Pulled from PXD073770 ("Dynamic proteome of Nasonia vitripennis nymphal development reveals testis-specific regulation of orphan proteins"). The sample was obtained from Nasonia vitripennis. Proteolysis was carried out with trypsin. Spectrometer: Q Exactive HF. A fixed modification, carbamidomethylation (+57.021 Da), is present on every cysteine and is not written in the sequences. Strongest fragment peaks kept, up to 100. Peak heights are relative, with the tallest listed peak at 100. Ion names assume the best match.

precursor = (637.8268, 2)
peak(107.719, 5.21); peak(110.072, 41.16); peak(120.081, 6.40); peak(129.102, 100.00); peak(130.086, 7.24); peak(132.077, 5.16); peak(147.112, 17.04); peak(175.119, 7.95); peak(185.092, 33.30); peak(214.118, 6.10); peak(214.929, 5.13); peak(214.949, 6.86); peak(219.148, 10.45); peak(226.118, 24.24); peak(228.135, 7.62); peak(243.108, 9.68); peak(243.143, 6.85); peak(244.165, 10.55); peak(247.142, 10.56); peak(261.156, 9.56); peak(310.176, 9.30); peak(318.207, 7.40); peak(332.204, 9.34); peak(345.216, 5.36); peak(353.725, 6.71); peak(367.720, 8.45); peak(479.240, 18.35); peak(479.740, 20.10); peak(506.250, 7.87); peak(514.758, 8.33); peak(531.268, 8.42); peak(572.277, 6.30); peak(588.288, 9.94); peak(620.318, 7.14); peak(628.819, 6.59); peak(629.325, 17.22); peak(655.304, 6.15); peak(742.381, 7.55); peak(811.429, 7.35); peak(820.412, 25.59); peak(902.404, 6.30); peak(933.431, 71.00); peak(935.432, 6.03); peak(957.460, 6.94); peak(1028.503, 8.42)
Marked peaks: 129.102 [y1-H2O] | 110.072 [immonium H] | 820.412 [y8] | 479.740 [y9²⁺+i] | 479.240 [y9²⁺] | 629.325 [p-NH3²⁺] | 147.112 [y1] | 247.142 [b2] | 219.148 [a2] | 588.288 [y11²⁺] | 261.156 [y2] | 1028.503 [y10] | 514.758 [y10²⁺] | 506.250 [y5] | 130.086 [y1-NH3] | 957.460 [y9] | 243.143 [y2-H2O] | 628.819 [p-H2O²⁺] | 120.081 [immonium F]
Plausible peptides:
* VFAHSVQSGTNK	near certain, 99%
Mods: none; Chemical formula: C55H87N17O18; Precursor mass error: -1.9 ppm; Backbone bonds with an ion: 7 of 11; Measured neutral mass: 1273.639 Da; Residues the ladder does not order: S5-Q7, S8-T10